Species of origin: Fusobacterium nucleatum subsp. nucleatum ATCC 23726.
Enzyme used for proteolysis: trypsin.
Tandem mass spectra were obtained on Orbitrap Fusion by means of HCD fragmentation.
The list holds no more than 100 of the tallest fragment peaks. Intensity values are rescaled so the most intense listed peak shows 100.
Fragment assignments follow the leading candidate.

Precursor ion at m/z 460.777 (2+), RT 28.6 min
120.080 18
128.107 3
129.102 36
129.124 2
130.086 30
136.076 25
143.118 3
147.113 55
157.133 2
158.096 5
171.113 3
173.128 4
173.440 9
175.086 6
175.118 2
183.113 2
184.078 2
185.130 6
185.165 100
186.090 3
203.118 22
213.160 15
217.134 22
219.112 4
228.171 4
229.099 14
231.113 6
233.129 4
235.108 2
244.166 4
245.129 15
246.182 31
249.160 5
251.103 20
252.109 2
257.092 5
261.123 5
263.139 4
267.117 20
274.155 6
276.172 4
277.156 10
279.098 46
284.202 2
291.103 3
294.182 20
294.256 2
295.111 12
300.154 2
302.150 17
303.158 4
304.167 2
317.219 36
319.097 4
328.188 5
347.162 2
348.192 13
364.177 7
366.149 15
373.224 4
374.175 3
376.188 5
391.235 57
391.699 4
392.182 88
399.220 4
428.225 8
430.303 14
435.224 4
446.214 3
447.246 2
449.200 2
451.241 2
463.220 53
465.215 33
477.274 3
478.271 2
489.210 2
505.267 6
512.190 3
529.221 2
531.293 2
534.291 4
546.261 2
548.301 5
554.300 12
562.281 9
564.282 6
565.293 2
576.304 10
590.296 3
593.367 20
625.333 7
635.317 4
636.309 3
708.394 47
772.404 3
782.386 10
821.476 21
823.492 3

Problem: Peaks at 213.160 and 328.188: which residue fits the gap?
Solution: The gap comes to 115.028. The residue that fits is aspartate (D), residue mass 115.027.

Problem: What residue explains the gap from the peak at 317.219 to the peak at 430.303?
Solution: Taking the difference yields 113.084, in agreement with leucine or isoleucine (L/I), residue mass 113.084.

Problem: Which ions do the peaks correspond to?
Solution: a2 185.165 | int. LDY 392.182 | y1 147.113 | int. DYLA 463.220 | y6 708.394 | y1-H2O 129.102 | y3 317.219 | y2 246.182 | y1-NH3 130.086 | Y immonium 136.076 | y7 821.476 | y5 593.367 | b2 213.160 | y4 430.303 | int. YLA 348.192 | int. LDYL 505.267 | b3 328.188 | y2-H2O 228.171

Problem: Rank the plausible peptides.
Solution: VLDYLAVK
Match confidence: very likely, 95%
Competing matches: none in contention

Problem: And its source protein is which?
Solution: Lon protease (lon, Q8RHK0), residues 327 to 334.

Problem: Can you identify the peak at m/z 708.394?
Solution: The signal at m/z 708.394 corresponds to y6, namely the last 6 residues (DYLAVK), charge 1+.